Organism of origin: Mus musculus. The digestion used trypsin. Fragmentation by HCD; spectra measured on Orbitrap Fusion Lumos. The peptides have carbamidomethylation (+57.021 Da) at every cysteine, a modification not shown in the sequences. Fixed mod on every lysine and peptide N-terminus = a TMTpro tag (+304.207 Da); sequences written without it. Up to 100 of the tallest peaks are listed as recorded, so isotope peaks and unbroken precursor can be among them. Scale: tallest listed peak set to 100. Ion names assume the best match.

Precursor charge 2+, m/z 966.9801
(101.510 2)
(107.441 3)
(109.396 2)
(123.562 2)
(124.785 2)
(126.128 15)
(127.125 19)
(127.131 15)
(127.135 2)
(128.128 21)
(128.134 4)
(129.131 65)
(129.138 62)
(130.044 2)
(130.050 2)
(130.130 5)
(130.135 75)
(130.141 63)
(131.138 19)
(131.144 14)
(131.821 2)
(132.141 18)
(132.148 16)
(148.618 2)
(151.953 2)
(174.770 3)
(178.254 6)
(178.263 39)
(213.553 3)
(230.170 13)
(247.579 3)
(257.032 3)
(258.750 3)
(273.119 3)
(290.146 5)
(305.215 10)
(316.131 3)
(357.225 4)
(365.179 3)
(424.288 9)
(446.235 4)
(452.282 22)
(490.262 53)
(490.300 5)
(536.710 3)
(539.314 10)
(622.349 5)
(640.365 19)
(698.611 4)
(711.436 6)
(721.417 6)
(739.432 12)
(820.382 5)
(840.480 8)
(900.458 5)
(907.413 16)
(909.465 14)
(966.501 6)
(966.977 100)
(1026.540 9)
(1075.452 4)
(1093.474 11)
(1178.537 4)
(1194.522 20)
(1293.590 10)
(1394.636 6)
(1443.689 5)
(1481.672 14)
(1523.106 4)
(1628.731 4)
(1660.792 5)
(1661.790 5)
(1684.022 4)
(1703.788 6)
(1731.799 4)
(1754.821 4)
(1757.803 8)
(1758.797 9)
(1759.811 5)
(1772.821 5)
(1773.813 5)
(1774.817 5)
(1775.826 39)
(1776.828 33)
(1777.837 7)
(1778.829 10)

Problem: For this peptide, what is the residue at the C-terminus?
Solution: Aspartate, written D.

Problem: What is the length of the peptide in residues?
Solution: Number of residues: 16.

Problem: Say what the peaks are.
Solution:
y2 290.15
y4 490.26
y8 820.38
y9 907.41
y11 1093.47
y12 1194.52
y13 1293.59
y14 1394.64
y15 1481.67
b1 452.28
b2 539.31
b3 640.37
b4 739.43
b5 840.48
b7 1026.54
b12 1443.69
b15 2+ 900.46
y2-NH3 273.12
b3-H2O 622.35
b4-H2O 721.42
a1 424.29
a4 711.44
precursor 2+ 966.98
internal TVR 357.23
intact tag 305.22
tag reporter 126.13
tag reporter 127.13
tag reporter 127.13
tag reporter 127.14
tag reporter 128.13
tag reporter 128.13
tag reporter 129.13
tag reporter 129.14
tag reporter 130.13
tag reporter 130.14
tag reporter 130.14
tag reporter 131.14
tag reporter 131.14
tag reporter 132.14
tag reporter 132.15

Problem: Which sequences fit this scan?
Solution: {"FSTVTGESGSADTVRD": 0.99}

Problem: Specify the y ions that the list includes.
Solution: y2, y4, y8, y9, y11, y12, y13, y14 and y15.

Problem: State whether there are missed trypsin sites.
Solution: Uncut after R15; total 1.

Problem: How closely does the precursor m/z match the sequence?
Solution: The calculated m/z is 966.9771, so the error is +3.1 ppm.